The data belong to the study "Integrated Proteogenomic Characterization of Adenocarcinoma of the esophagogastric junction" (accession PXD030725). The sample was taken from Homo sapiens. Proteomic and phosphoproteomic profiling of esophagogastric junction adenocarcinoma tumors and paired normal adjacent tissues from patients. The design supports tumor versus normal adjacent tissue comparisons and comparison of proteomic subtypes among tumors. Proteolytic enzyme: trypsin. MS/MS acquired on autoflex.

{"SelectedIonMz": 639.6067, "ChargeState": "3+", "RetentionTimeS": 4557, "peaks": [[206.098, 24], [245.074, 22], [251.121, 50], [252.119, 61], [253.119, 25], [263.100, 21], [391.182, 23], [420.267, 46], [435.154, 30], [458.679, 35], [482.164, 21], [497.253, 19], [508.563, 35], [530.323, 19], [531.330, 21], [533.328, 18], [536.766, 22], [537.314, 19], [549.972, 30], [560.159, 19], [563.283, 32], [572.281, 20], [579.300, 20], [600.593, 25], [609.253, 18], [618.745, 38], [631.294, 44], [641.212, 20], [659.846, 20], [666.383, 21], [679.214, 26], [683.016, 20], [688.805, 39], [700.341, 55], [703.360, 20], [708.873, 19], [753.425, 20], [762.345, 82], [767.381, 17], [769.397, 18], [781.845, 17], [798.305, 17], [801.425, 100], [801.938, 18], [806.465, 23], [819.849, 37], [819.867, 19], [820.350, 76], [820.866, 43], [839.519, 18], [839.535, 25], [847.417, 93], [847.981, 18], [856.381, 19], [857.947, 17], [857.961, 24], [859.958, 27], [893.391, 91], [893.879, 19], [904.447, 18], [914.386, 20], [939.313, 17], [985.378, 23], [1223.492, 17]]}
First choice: MFDFDGDEIFHVDMAK
Confidence: 99%
Mods: none | Calculated monoisotopic mass: 1915.8121 Da | Precursor mass error: -7.2 ppm | Share of listed intensity explained: 30% | Bond coverage: 8 of 15
Peaks accounted for: a2+ (251.121), y13+++ (508.563), y9-NH3++ (536.766), y5+ (563.283), y11++ (631.294), y12++ (688.805), y6+ (700.341), y13++ (762.345), y14++ (819.867), y7+ (847.417), y15++ (893.391), b8-H2O+ (939.313)